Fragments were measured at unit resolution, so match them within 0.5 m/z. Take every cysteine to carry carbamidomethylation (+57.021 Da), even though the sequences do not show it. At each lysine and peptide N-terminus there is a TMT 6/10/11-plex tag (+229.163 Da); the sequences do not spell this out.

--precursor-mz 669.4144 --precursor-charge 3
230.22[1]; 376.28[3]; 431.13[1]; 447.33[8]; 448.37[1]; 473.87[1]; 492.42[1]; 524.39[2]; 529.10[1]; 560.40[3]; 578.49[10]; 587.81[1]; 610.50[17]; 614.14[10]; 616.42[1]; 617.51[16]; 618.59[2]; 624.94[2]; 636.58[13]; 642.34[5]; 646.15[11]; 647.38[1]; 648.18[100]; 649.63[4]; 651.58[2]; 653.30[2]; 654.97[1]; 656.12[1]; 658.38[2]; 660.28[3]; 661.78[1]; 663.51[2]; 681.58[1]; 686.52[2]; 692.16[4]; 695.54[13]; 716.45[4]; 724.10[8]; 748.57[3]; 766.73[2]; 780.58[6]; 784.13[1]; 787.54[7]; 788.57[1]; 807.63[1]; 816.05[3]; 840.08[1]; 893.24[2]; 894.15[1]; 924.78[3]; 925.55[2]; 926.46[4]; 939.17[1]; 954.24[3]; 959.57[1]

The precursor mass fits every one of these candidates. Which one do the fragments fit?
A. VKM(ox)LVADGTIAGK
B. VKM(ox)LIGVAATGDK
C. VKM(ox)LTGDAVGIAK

C, peptide VKM(ox)LTGDAVGIAK. Matched fragment ions of the b and y series: 9 for A, 6 for B and 17 for C.

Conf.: 0.99
Peak identities: 376.28 [y1], 447.33 [y2], 448.37 [y2 isotope], 560.40 [y3], 578.49 [y10-18^2+], 610.50 [b7^2+], 617.51 [y4], 618.59 [y4 isotope], 646.15 [b8^2+], 663.51 [precursor-18^3+], 695.54 [b9^2+], 716.45 [y5], 724.10 [b10^2+], 780.58 [b11^2+], 787.54 [y6], 788.57 [y6 isotope], 816.05 [b12^2+], 959.57 [y8]